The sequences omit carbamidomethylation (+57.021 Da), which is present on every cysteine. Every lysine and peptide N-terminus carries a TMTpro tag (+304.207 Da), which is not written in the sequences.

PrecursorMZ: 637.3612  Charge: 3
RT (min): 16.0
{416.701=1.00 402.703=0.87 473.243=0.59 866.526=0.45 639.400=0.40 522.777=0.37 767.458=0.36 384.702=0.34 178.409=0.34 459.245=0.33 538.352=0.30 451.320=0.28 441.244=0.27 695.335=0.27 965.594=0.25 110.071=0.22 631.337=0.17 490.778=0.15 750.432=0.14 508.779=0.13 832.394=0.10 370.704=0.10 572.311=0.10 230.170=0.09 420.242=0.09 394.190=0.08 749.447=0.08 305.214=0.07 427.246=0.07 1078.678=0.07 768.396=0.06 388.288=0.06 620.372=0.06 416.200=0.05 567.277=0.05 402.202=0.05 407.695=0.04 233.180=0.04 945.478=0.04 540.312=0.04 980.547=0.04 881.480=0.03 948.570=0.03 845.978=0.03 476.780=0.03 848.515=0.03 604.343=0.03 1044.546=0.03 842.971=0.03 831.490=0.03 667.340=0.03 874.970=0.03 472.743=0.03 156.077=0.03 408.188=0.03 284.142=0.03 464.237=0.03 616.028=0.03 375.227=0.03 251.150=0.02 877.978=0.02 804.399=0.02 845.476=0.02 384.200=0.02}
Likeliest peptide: DM(ox)QHLVVQTSK
ID confidence: very strong, 99%
Molecular formula: C70[13C]14H142N18[15N]4O25S | Monoisotopic mass: 1909.0588 Da | Precursor mass error: +1.5 ppm | Share of listed intensity explained: 63% | Species: Homo sapiens | Observed mass: 1909.062 Da | Residues the ladder does not order: none
Peak labels: 416.701 b(4)++; 473.243 b(5)++; 866.526 y(5); 639.400 y(3); 522.777 b(6)++; 767.458 y(4); 538.352 y(2); 451.320 y(1); 695.335 b(3); 965.594 y(6); 110.071 Imm-H; 631.337 b(3)-CH4SO; 750.432 y(4)-NH3; 832.394 b(4); 572.311 b(7)++; 420.242 b(1); 749.447 y(4)-H2O; 305.214 tag ion; 1078.678 y(7); 768.396 b(4)-CH4SO; 567.277 b(2); 407.695 b(4)-H2O++; 945.478 b(5); 980.547 b(6)-CH4SO; 881.480 b(5)-CH4SO; 948.570 y(6)-NH3; 848.515 y(5)-H2O; 1044.546 b(6); 667.340 a(3); 408.188 b(4)-NH3++; 464.237 b(5)-H2O++; 616.028 precursor-CH4SO+++; 375.227 y(4)-H2O++; 251.150 internal-HL; 804.399 a(4)

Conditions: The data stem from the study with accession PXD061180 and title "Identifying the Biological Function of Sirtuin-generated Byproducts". Sampled organism(s): Homo sapiens. Conditions of this sample: strain: HCT116; material: cell lysate; extract: soluble fraction after 48-58 °C heat gradient; multiplexed treatments: water control, O-acetyl-ADP-ribose, ADP-ribose, nicotinamide, NAD, AMP (1 mM each). Cleavage enzyme: trypsin. Acquisition details: instrument Orbitrap Fusion Lumos, fragmentation HCD.